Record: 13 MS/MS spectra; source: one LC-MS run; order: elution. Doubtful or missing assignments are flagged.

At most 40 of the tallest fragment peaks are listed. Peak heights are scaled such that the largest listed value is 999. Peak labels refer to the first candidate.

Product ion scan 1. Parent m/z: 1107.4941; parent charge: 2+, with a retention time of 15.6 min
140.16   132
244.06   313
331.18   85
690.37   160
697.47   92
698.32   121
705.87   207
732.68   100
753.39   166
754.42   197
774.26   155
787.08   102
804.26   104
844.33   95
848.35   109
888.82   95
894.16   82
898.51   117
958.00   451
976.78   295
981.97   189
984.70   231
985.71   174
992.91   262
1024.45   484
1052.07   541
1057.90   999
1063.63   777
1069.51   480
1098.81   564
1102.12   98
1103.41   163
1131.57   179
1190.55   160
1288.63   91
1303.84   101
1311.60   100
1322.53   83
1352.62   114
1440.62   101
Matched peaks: 1098.81 [precursor-H2O++]; 1024.45 [b9+]; 958.00 [y19++]; 244.06 [y2+]; 1190.55 [y12+]; 774.26 [y8+]; 1440.62 [b13+]; 1311.60 [b12+]; 1288.63 [y13-NH3+]; 331.18 [y3+]
Leading candidate: WLHSGRGDDASEEGQNGSSPK - 0.90
Calculated monoisotopic mass: 2212.9734 Da | Bonds covered: 6 of 20 | Protein: Alpha-adducin (Add1, Q9QYC0)

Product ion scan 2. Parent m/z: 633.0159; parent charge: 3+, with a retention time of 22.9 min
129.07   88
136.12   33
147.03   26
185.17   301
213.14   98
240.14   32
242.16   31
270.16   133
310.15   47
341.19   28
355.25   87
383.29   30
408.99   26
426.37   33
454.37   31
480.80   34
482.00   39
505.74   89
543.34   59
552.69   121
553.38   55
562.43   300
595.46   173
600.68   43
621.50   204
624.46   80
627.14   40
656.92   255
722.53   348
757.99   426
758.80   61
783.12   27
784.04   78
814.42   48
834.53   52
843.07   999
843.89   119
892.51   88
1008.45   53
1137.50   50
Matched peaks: 843.07 [y17++]; 757.99 [y15++]; 722.53 [y14++]; 185.17 [a2+]; 562.43 [y17+++]; 656.92 [y13++]; 621.50 [y12++]; 595.46 [y18+++]; 270.16 [b3+]; 552.69 [y11++]; 213.14 [b2+]; 505.74 [y15+++]; 892.51 [y18++]; 355.25 [a4+]; 624.46 [b13++]; 814.42 [y16++]; 627.14 [precursor-H2O+++]; 480.80 [y9++]; 242.16 [a3+]; 454.37 [b5+]; 383.29 [b4+]
Leading candidate: LVGLAMAHGSPGRGHAIPR - 0.99
Calculated monoisotopic mass: 1896.0265 Da | Bonds covered: 10 of 18 | Protein: Retinol dehydrogenase 13 (Rdh13, Q8CEE7)

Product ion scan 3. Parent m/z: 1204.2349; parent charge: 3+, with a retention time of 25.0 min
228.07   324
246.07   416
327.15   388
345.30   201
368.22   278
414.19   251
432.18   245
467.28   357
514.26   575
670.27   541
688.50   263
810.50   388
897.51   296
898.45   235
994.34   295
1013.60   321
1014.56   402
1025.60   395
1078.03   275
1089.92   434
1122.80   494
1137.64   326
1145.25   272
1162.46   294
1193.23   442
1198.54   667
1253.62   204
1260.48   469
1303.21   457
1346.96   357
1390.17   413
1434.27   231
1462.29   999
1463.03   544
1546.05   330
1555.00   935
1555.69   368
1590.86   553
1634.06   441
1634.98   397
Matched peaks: 1462.29 [y29++]; 1555.00 [y31++]; 1198.54 [precursor-H2O+++]; 514.26 [y5+]; 670.27 [b8-H2O+]; 1122.80 [y34+++]; 1303.21 [y25++]; 1634.06 [y33++]; 246.07 [b3+]; 1390.17 [y27++]; 1025.60 [y10+]; 327.15 [b4-H2O+]; 810.50 [y8+]; 1346.96 [y26++]; 1137.64 [y22++]; 228.07 [b3-H2O+]; 897.51 [y9+]; 994.34 [y19++]; 688.50 [b8+]; 414.19 [b5-H2O+]; 432.18 [b5+]; 1253.62 [y12+]; 345.30 [b4+]
Leading candidate: SGTVSAGQGSSSSEDSSISSDETDVEVKSPAKPAQAK - 0.90
Calculated monoisotopic mass: 3609.6766 Da | Bonds covered: 15 of 36 | Protein: Treacle protein (Tcof1, O08784)

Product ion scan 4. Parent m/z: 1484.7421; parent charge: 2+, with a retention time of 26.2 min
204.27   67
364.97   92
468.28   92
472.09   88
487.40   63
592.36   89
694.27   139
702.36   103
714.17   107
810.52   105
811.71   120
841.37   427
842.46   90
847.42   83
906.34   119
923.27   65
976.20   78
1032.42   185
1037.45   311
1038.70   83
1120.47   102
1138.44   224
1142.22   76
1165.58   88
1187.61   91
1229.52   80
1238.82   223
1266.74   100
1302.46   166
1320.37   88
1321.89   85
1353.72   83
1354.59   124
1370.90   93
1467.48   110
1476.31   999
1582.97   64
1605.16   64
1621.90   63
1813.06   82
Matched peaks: 841.37 [y7+]; 1037.45 [y9+]; 1238.82 [y22++]; 1032.42 [y18++]; 1302.46 [y24++]; 1266.74 [y11+]; 364.97 [b3+]; 842.46 [y7+ iso1]; 1165.58 [y10+]; 1353.72 [y12+]; 1229.52 [y22-H2O++]; 976.20 [y17++]; 923.27 [y8-NH3+]; 487.40 [y4+]
Leading candidate: NSYGAPAEDIKQNQVSTQPVPQEPSRK - 0.90
Calculated monoisotopic mass: 2967.4686 Da | Bonds covered: 10 of 26 | Protein: Catenin delta-2 (Ctnnd2, O35927)

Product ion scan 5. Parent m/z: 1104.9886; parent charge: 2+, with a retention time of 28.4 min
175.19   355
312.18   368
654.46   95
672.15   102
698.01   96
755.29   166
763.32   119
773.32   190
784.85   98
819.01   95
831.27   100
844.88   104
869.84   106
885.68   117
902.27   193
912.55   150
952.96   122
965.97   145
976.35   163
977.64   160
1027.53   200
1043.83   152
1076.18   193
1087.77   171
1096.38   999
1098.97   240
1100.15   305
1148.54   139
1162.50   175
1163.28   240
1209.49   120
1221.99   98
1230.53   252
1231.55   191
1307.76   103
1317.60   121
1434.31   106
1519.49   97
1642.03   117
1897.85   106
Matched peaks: 1096.38 [precursor-H2O++]; 312.18 [y2+]; 175.19 [y1+]; 902.27 [y8+ or b8-H2O+]; 773.32 [y7+]; 755.29 [y7-H2O+]; 1897.85 [b17+]; 1307.76 [b11+]; 654.46 [b11++]
Leading candidate: NANGFPYREEEEGAFGEHR - 0.60; alternatively none of these - 0.40

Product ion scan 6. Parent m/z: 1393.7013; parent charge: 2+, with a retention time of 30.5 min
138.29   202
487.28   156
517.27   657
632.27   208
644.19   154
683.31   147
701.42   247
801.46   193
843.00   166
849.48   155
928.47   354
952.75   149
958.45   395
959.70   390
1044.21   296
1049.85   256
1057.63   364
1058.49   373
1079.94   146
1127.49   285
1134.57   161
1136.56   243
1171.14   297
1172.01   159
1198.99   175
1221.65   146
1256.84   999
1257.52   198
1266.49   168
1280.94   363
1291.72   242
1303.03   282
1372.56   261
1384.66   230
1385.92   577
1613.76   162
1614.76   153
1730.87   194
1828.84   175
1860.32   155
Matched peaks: 517.27 [b5+]; 958.45 [y8+]; 1057.63 [b10+]; 928.47 [b9+]; 1171.14 [y21++]; 701.42 [b7+]; 1136.56 [b11-H2O+]; 1384.66 [precursor-H2O++]; 632.27 [y5+]; 1828.84 [b17+]; 487.28 [y4-NH3+]; 683.31 [b7-H2O+]
Leading candidate: KETSAPSVQEPTLTETEPQTKLDEK - 0.90
Calculated monoisotopic mass: 2785.3869 Da | Bonds covered: 7 of 24 | Protein: Microtubule-associated protein 2 (Map2, P20357)

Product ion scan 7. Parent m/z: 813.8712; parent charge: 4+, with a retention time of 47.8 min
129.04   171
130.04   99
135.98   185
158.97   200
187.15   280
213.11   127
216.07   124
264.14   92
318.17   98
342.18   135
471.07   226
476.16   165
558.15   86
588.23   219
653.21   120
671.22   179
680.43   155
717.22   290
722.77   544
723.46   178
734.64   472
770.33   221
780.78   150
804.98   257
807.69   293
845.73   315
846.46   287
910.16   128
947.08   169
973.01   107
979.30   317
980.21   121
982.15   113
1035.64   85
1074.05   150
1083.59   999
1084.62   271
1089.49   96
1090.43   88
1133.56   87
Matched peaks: 1083.59 [y22++]; 722.77 [y22+++]; 979.30 [y29+++]; 845.73 [y18++]; 187.15 [b2+]; 770.33 [b7-H2O+]; 588.23 [y13++]; 158.97 [a2+]; 135.98 [Imm-Y]; 129.04 [y1-H2O+]; 680.43 [y15++]; 910.16 [y19++]; 216.07 [y2-H2O+]; 653.21 [y7+]; 318.17 [b3+]
Leading candidate: EGMPDEESLVPYSKPSFPSPGGHSSSGTSSSK - 0.90
Calculated monoisotopic mass: 3251.4565 Da | Bonds covered: 8 of 31 | Protein: Roundabout guidance receptor 2 (Robo2, E9Q6A0)

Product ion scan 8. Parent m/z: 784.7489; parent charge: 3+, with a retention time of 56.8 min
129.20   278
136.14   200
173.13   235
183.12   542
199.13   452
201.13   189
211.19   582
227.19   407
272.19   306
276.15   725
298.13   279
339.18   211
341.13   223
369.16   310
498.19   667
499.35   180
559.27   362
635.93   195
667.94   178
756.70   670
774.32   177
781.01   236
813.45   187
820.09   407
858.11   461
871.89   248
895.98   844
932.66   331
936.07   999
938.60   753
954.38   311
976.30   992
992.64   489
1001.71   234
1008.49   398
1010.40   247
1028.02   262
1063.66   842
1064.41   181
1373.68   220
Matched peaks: 936.07 [y17++]; 976.30 [b19++]; 1063.66 [y20++]; 498.19 [y4+]; 992.64 [y18++]; 199.13 [a2+]; 227.19 [b2+]; 369.16 [b4+]; 272.19 [y2+]; 298.13 [b3+]; 1028.02 [y19++]; 871.89 [y15++]; 1010.40 [y9+]; 341.13 [a4+]; 136.14 [Imm-Y]; 201.13 [y3++]; 813.45 [b16++]; 499.35 [y4+ iso1]
Leading candidate: LIAALGAYTAQRLPGENDPEPR - 0.90
Calculated monoisotopic mass: 2351.2234 Da | Bonds covered: 10 of 21 | Protein: Receptor-type tyrosine-protein phosphatase N2 (Ptprn2, P80560)

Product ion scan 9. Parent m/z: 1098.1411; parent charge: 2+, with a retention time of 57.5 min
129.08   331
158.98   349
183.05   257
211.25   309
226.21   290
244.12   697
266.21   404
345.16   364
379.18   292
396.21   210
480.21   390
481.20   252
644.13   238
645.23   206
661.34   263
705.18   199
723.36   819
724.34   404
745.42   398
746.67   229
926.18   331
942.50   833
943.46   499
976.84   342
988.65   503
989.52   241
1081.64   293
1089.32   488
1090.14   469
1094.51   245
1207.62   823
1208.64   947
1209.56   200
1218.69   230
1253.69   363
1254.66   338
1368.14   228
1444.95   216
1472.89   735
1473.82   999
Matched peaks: 942.50 [b10+]; 1207.62 [b13+]; 723.36 [y7+]; 1472.89 [b16+]; 244.12 [y2+]; 988.65 [y10+]; 943.46 [b10+ iso1]; 1089.32 [precursor-H2O++]; 724.34 [y7+ iso1]; 345.16 [y3+]; 1253.69 [y13+]; 1254.66 [y13+ iso1]; 926.18 [b20++]; 129.08 [a1+]; 379.18 [b4-NH3+]; 226.21 [y2-H2O+]; 661.34 [b7+]; 989.52 [y10+ iso1]; 396.21 [b4+]
Leading candidate: RAPAPPAPLAPPAPPAPPALTPK - 0.90
Calculated monoisotopic mass: 2194.2626 Da | Bonds covered: 7 of 22 | Protein: EH domain-binding protein 1 (Ehbp1, Q69ZW3)

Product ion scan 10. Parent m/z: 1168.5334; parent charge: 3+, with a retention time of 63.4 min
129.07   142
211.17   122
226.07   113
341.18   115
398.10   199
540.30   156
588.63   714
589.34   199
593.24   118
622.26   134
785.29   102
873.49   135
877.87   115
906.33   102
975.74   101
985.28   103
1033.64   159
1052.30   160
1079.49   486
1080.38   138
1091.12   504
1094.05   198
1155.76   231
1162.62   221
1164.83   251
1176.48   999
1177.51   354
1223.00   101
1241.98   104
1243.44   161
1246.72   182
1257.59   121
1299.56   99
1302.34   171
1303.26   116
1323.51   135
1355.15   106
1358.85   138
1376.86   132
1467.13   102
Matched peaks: 1176.48 [y13+]; 588.63 [y13++]; 1091.12 [b20++]; 1079.49 [y12+]; 1177.51 [y13+ iso1]; 1164.83 [b21++]; 1155.76 [b21-H2O++]; 1162.62 [precursor-H2O+++]; 1094.05 [y32+++]; 1246.72 [y25++]; 1033.64 [b19++]; 540.30 [y12++]; 129.07 [y1-H2O+]; 1080.38 [y12+ iso1]; 1323.51 [y14+]; 622.26 [b6+]; 785.29 [b7+]
Leading candidate: (pyro)-QLPQGDYVKKPGDGDSFYSDFPPGGSTNSASSSK - 0.60; alternatively none of these - 0.40

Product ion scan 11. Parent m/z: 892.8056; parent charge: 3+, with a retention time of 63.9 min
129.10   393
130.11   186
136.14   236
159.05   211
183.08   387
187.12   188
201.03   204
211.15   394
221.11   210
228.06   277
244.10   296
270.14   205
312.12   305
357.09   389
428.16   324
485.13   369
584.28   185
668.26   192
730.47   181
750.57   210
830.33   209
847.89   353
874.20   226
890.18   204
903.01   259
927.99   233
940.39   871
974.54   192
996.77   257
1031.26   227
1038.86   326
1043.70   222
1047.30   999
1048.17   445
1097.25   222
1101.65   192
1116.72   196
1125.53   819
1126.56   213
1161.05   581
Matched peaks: 1047.30 [y19++]; 940.39 [y17++]; 1125.53 [y21++]; 1161.05 [y22++]; 129.10 [y1-H2O+]; 357.09 [b4+]; 485.13 [b6+]; 847.89 [y15++]; 428.16 [b5+]; 228.06 [b3+]; 996.77 [y18++]; 750.57 [y21+++]; 584.28 [b7+]; 730.47 [y13++]
Leading candidate: (ac)-AGGEAGVTLGQPHLSRQDLATLDVTK - 0.90
Calculated monoisotopic mass: 2675.3879 Da | Bonds covered: 9 of 25

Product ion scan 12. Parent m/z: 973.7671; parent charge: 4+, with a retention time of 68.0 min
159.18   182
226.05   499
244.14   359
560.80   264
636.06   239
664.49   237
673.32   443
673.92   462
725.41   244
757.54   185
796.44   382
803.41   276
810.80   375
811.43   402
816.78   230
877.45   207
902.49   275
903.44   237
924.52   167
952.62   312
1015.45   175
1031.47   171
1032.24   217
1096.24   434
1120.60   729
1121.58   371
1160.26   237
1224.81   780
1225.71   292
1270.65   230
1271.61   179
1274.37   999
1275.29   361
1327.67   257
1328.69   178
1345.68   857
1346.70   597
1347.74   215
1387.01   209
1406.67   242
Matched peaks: 1274.37 [b23++]; 1345.68 [y13+]; 1224.81 [b22++]; 1120.60 [y11+]; 1346.70 [y13+ iso1]; 226.05 [y2-H2O+]; 673.32 [y13++]; 1096.24 [b20++]; 796.44 [y8+ or b7+]; 810.80 [b14++]; 1121.58 [y11+ iso1]; 244.14 [y2+]; 952.62 [b17++]; 560.80 [y11++]; 1327.67 [y13-H2O+]; 725.41 [y7+]; 1406.67 [b12+]; 664.49 [b18+++ or y13-H2O++]; 1160.26 [b21++]; 816.78 [b22+++]; 1387.01 [b25++]; 1031.47 [b19++]; 924.52 [y9+]
Leading candidate: DREAKPVPQEQQTLPSVSAEQEVPQPVQAPASLLPK - 0.90
Calculated monoisotopic mass: 3891.0378 Da | Bonds covered: 12 of 35 | Protein: Uncharacterized protein C1orf198 homolog (Q8C3W1)

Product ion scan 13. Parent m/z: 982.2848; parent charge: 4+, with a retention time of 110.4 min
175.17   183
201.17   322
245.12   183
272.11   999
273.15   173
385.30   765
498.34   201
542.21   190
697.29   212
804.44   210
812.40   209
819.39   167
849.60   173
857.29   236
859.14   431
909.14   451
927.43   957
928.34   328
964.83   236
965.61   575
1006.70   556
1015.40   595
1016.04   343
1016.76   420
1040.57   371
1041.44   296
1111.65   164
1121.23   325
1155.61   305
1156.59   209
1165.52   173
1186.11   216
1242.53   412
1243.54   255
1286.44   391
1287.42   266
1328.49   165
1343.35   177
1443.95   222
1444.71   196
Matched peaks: 272.11 [y2+]; 927.43 [y8+]; 385.30 [y3+]; 1015.40 [b19++]; 859.14 [b16++]; 1242.53 [y11+]; 1286.44 [b24++]; 1040.57 [y9+]; 928.34 [y8+ iso1]; 1155.61 [y10+]; 1041.44 [y9+ iso1]; 1243.54 [y11+ iso1]; 964.83 [b18++]; 1443.95 [b27++]; 697.29 [y6+]; 1156.59 [y10+ iso1]; 812.40 [y7+]; 498.34 [y4+]; 175.17 [y1+]; 819.39 [b8+]; 1111.65 [b21-H2O++]
Leading candidate: SAPVLIHTSKPFLPDIVLTPLSDELSDIDDAQILPR - 0.90
Calculated monoisotopic mass: 3925.1088 Da | Bonds covered: 15 of 35 | Protein: Garnl1 protein (Ralgapa1, B7ZNA3)

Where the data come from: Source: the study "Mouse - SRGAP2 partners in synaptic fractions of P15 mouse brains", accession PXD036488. Material from Mus musculus was analysed. The sample: strain: Swiss; material: brain synaptic membrane fraction; time: postnatal day 15; extract: co-immunoprecipitation, on-bead tryptic digest. Proteolytic enzyme: trypsin. Instrument and fragmentation method: Orbitrap Fusion, HCD. MS2 resolution: low (0.5 m/z tolerance).